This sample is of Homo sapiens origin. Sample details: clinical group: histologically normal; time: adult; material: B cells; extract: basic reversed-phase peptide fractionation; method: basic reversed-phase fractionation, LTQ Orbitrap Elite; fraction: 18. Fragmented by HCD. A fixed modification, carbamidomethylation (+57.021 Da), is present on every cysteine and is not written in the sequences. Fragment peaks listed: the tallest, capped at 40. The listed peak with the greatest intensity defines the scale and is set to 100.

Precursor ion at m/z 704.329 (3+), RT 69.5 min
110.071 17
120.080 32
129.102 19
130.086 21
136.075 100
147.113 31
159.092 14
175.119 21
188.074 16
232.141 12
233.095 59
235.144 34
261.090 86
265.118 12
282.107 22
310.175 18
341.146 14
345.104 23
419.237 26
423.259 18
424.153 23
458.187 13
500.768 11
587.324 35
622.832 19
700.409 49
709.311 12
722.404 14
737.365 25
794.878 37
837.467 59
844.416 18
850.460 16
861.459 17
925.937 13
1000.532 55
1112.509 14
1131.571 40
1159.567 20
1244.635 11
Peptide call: MEYVN[Deamidated]GGDLMYHIQQVGR - 0.99
Modified residues: deamidation on N5
Chemical formula: C91H139N25O29S2
Monoisotopic mass: 2109.9612 Da
Explained intensity: 66%
Bond coverage: 12 of 17
Protein: Protein kinase C beta type (PRKCB, P05771)
Position in protein: 420-437
Annotation: y(1) at 175.119 | y(2) at 232.141 | y(5) at 587.324 | y(6) at 700.409 | y(7) at 837.467 | y(7)^2+ at 419.237 | y(8) at 1000.532 | y(8)^2+ at 500.768 | y(9) at 1131.571 | y(10)^2+ at 622.832 | y(13)^2+ at 737.365 | y(14)^2+ at 794.878 | y(15)^2+ at 844.416 | y(16)^2+ at 925.937 | b(2) at 261.090 | b(3) at 424.153 | a(2) at 233.095 | int(N[Deamidated]GGD) at 345.104 | imm. H at 110.071 | imm. Y at 136.075